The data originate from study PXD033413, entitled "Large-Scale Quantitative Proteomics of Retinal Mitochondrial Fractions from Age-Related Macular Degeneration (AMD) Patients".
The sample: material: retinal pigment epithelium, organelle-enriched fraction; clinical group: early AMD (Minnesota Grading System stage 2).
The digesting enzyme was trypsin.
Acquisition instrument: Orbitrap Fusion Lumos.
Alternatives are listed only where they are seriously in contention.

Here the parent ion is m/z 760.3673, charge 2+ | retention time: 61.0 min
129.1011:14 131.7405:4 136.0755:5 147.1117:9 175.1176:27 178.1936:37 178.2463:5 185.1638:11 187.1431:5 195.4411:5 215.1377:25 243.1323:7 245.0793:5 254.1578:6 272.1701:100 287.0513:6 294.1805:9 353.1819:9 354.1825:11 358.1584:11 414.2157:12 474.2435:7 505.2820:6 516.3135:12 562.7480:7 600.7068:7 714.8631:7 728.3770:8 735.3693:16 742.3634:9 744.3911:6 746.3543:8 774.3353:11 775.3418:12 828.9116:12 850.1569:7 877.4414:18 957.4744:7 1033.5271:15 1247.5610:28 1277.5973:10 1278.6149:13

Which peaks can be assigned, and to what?
147.1117 [y1 +K]; 505.2820 [y4 +MVQ]; 735.3693 [y6 +TE]; 1033.5271 [y9 +GQL]; 1277.5973 [y11 +DE]; 243.1323 [b2 +LE]; 358.1584 [b3 +D]; 129.1011 [y1-18]; 215.1377 [a2]

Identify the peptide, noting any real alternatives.
LEDEGQLTEMVQK (0.99)

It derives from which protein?
Vacuolar protein sorting-associated protein 37B (VPS37B, Q9H9H4), residues 22 to 34.

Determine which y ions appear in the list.
y1, y4, y6, y9 and y11.

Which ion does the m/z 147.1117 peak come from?
m/z 147.1117 is due to y1, that is, the last residue (K), charge 1+.